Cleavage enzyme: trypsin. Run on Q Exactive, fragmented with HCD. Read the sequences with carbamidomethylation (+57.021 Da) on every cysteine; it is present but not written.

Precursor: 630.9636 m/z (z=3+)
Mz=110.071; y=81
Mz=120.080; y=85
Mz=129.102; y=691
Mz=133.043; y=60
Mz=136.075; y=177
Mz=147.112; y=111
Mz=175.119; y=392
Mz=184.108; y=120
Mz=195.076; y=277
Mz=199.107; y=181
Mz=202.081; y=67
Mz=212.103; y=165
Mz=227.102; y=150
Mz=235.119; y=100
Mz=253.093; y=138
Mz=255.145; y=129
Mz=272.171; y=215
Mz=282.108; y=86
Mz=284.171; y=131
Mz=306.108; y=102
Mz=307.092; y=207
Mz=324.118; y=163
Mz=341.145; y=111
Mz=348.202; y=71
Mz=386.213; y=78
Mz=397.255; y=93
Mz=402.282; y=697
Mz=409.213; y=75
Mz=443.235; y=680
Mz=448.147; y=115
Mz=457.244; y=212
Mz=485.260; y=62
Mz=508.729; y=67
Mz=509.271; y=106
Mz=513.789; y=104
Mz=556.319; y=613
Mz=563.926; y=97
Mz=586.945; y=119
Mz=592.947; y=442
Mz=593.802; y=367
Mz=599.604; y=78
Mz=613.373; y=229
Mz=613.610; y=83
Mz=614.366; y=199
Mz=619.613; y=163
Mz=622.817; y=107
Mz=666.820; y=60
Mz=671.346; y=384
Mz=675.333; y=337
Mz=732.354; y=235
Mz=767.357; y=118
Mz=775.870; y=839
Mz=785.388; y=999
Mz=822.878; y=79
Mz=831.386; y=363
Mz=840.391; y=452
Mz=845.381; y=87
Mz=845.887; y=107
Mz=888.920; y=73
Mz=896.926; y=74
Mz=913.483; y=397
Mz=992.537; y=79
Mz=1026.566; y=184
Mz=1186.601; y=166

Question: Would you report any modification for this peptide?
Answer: None.

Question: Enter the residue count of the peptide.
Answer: Number of residues: 16.

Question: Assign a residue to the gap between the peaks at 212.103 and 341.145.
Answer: A difference of 129.042 is observed; it matches glutamate (E), residue mass 129.043.

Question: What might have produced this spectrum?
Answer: NPESNYCLKNDLGNPR
Estimated probability: 0.99

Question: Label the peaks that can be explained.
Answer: [(785.39, "y7"), (775.87, "y13++"), (443.24, "y4"), (556.32, "y5"), (840.39, "y14++"), (592.95, "y15+++"), (913.48, "y8"), (175.12, "y1"), (671.35, "y6"), (593.80, "y10++"), (831.39, "y14-H2O++"), (675.33, "y11++"), (195.08, "b2-NH3"), (732.35, "y12++"), (272.17, "y2"), (457.24, "y8++"), (1026.57, "y9"), (199.11, "int PE-CO"), (136.08, "Imm-Y"), (1186.60, "y10"), (212.10, "b2"), (324.12, "b3-NH3"), (227.10, "int PE"), (255.15, "y2-NH3"), (184.11, "a2"), (767.36, "y13-NH3++"), (341.15, "b3"), (513.79, "y9++"), (386.21, "y3"), (888.92, "y15++"), (202.08, "int SN"), (666.82, "y11-NH3++"), (133.04, "Imm-C(cam)")]